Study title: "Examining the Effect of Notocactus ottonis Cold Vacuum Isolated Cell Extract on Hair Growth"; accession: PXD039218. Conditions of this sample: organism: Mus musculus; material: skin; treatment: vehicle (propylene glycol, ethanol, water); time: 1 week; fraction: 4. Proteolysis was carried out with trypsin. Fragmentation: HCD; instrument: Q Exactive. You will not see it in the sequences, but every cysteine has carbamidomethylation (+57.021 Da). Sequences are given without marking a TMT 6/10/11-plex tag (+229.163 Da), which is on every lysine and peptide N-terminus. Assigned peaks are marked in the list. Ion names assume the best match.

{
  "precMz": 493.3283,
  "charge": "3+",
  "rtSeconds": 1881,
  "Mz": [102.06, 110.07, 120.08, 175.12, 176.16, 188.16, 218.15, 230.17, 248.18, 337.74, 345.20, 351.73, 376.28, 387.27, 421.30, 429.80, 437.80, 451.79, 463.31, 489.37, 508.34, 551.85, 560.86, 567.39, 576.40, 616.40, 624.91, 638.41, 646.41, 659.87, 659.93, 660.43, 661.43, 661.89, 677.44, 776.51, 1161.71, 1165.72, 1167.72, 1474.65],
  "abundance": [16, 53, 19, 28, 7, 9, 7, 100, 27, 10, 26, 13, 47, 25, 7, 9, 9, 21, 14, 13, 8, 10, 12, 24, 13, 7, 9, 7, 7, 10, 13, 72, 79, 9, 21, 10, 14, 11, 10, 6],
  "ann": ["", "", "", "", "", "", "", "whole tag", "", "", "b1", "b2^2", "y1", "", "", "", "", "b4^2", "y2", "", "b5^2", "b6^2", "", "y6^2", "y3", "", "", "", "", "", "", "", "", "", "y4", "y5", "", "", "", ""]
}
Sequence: DKVTLSK (confidence 99%)
Modifications: only the fixed ones; Formula: C58[13C]12H123N12[15N]3O18; Monoisotopic mass: 1476.9484 Da; Precursor error: +9.9 ppm; Matched intensity: 38%; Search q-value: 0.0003; Measured neutral mass: 1476.963 Da